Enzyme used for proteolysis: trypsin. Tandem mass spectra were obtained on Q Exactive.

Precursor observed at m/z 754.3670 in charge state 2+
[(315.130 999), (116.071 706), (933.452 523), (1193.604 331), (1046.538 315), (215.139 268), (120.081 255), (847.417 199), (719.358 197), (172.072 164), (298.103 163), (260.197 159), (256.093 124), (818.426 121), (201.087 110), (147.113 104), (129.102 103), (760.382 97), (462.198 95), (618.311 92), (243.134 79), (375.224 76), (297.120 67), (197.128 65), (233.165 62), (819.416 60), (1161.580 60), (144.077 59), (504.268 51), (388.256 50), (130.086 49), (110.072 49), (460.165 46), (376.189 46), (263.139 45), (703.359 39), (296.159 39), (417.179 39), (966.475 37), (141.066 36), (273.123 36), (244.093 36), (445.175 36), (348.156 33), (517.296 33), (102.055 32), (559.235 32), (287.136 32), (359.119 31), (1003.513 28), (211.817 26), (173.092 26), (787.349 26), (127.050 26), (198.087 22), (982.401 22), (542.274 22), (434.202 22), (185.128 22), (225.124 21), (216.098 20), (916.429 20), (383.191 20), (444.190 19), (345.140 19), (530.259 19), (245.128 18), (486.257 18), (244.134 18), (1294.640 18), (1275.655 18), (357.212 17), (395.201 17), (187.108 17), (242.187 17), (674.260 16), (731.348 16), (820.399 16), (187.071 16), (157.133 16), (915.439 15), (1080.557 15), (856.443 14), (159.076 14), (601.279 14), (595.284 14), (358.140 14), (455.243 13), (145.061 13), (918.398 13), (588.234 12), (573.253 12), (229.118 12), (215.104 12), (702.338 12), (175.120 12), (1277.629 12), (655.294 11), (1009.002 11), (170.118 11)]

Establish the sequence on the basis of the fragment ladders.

The precursor, m/z 754.3670 with charge state 2+, has neutral mass 1506.719 Da.

y ions, from the C-terminus, starting at water plus a proton (19.018):
y1 147.113: +128.095 = K
y2 260.197: +113.084 = L/I
y3 375.224: +115.027 = D
y4 504.268: +129.044 = E
y5 618.311: +114.043 = N
y6 719.358: +101.047 = T
y7 818.426: +99.068 = V
y8 933.452: +115.026 = D
y9 1046.538: +113.086 = L/I
y10 1193.604: +147.066 = F
From the last y ion to the intact peptide (MH+): 314.12 = a gap consistent with Q + W

b ladder, starting at 1.007 for a proton, read from the N-terminus:
b2 172.072: +171.065 = a gap consistent with G + N
b3 315.130: +143.058 = E(+14.02)
b4 462.198: +147.068 = F

The steps fix {171.065}E[Methyl]FLDVTNEDLK, where a mass stands for residues that they leave open. Any L could be I.

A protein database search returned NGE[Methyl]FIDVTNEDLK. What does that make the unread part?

171.065 = NG (calculated 171.064)
Whole peptide: calculated 1506.720 Da, measured 1506.719.

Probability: 90%
Marked peaks:
315.130	b3
933.452	y8
1193.604	y10
1046.538	y9
120.081	Imm-F
719.358	y6
172.072	b2
298.103	b3-17
260.197	y2
818.426	y7
201.087	int(GE[Methyl])
147.113	y1
129.102	y1-18
462.198	b4
618.311	y5
375.224	y3
297.120	b3-18
144.077	a2
504.268	y4
130.086	y1-17
460.165	int(TNED)
376.189	int(FID)
244.093	int(NE)
445.175	b4-17
348.156	int(GE[Methyl]F)
102.055	Imm-E
287.136	a3
359.119	int(NED)
173.092	int(GE[Methyl]-28)
198.087	int(TN-18)
434.202	a4
216.098	int(TN)
916.429	y8-17
444.190	b4-18
345.140	int(TNE)
486.257	y4-18
357.212	y3-18
187.108	int(DV-28)
242.187	y2-18
915.439	y8-18
601.279	y5-17
229.118	int(ID)
215.104	int(DV)